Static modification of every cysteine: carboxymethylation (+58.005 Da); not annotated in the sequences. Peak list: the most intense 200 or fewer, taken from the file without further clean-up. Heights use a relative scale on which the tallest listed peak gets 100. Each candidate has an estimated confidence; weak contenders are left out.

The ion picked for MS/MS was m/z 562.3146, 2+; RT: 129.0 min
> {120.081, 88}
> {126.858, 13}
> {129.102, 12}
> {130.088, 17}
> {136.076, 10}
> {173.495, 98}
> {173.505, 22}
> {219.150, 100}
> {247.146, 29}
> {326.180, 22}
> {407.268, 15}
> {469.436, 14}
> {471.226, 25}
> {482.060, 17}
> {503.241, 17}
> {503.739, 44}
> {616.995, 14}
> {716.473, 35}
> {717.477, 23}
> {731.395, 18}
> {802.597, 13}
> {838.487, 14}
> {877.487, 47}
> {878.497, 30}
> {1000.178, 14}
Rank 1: FVCPVILFK [probable]
Modified residues: only the fixed ones | Matched intensity: 56% | Backbone bonds with an ion: 3 of 8 | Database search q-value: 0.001 | Protein match: Phosphatidylinositol-3,5-bisphosphate 3-phosphatase MTMR14 (MTMR14, Q8NCE2) | Position in protein: 129-137 | Neutral mass: 1122.615 Da | Order not shown by the fragments: F1-V2, P4-I6, L7-K9
Assignments: 120.081 Imm-F, 129.102 y1-H2O, 130.088 y1-NH3, 219.150 a2, 247.146 b2, 407.268 y3, 471.226 int. CPVI, 716.473 y6, 717.477 y6 M+1, 877.487 y7, 878.497 y7 M+1

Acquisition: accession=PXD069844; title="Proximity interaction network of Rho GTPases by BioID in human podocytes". Sample: Homo sapiens. Recorded for this sample: material: immortalized podocytes, streptavidin pulldown; treatment: BioID bait Rac1; genotype: wild type. For digestion, trypsin was used. For these measurements the instrument was Orbitrap Fusion.